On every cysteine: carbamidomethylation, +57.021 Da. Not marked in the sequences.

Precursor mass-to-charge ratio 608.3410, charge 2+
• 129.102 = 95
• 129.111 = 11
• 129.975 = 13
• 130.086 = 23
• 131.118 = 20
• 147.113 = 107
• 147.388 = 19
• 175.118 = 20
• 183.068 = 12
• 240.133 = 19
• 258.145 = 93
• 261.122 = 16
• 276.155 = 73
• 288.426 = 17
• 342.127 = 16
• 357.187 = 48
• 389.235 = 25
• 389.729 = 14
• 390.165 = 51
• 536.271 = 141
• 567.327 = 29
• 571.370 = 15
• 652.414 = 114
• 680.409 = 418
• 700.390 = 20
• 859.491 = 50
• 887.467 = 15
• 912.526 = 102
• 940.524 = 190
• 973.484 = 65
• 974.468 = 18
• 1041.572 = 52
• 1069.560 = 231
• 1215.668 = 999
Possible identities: {"AERPLLPYEK": "near certain, 99%"}
PTMs: none | Elemental formula: C56H90N14O16 | Calculated monoisotopic mass: 1214.6659 Da | Matched intensity: 91% | Cleavages seen: 6 of 9 | Species: Trichoplusia ni | Cleavage: one end was not made by the enzyme | Order not shown by the fragments: A1-R3, P4-L5
Labelled peaks:
ion	m/z
p	1215.668
b6	680.409
b9	1069.560
b8	940.524
y4	536.271
a6	652.414
y1	147.113
a8	912.526
y1-H2O	129.102
y2-H2O	258.145
y2	276.155
a9	1041.572
PYE internal	390.165
y7	859.491
b3	357.187
b5	567.327
b7²⁺	389.235
y1-NH3	130.086
PY internal	261.122

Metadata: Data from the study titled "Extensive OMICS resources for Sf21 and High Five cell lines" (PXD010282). The study covers Spodoptera frugiperda and Trichoplusia ni. Sample details: strain: High Five; material: cells; extract: tryptic peptides, high pH reversed-phase prefractionated; method: MaxQuant Andromeda peak list, HCD FTMS. Digestion: trypsin. Charge deconvolution was applied to those fragments whose charge was readable.